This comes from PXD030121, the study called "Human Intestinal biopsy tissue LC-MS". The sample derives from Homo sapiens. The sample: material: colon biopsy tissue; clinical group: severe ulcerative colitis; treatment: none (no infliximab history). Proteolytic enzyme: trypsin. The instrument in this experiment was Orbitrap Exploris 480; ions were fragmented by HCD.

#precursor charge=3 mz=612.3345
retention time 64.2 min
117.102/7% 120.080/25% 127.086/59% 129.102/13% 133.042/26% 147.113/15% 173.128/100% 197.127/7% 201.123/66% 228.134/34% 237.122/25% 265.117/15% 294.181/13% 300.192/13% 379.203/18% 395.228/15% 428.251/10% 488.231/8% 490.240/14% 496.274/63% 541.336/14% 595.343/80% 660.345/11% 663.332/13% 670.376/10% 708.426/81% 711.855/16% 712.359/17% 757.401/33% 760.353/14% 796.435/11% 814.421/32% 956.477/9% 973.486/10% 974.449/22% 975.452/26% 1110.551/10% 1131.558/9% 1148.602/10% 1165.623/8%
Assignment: TVVQLEGDNK[Carbamyl]LVTTFK
How sure: probable
Lower-ranked matches: nothing close
Modifications: carbamylation on K10 | Elemental formula: C81H135N21O27 | Explained intensity: 60% | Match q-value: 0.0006
Annotation:
m/z 120.080: immonium F
m/z 129.102: y1-H2O+
m/z 147.113: y1+
m/z 173.128: a2+
m/z 201.123: b2+
m/z 228.134: internal VQ
m/z 294.181: y2+
m/z 300.192: b3+
m/z 395.228: y3+
m/z 428.251: b4+
m/z 496.274: y4+
m/z 541.336: b5+
m/z 595.343: y5+
m/z 670.376: b6+
m/z 708.426: y6+
m/z 956.477: b9+
m/z 1110.551: b10-NH3+
m/z 1148.602: y10-NH3+
m/z 1165.623: y10+